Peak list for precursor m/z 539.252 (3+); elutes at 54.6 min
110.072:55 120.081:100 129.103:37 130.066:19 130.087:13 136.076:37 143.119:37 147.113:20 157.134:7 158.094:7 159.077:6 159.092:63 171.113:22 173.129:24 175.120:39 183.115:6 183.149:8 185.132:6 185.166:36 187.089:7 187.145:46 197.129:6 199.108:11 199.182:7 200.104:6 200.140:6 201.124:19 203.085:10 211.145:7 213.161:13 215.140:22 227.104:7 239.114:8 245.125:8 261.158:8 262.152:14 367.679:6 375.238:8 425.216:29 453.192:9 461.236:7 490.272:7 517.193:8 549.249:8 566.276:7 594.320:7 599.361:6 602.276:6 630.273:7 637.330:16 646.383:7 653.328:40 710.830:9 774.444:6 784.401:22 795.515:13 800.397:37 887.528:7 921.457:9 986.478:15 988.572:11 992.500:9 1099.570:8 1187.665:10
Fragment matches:
175.120: y1
262.152: y2
425.216: y3
653.328: y5
800.397: y6
986.478: y7
1099.570: y8
517.193: b4
630.273: b5
158.094: y1-NH3
245.125: y2-NH3
453.192: b4-CH4SO
566.276: b5-CH4SO
239.114: TH internal
110.072: imm(H)
120.081: imm(F)
136.076: imm(Y)
159.092: imm(W)
Leading candidate: MM(ox)THLWFDLYSR (confidence 65%); else M(ox)MTHLWFDLYSR (confidence 35%)

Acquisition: Cleaved with trypsin. Spectra were acquired by HCD fragmentation.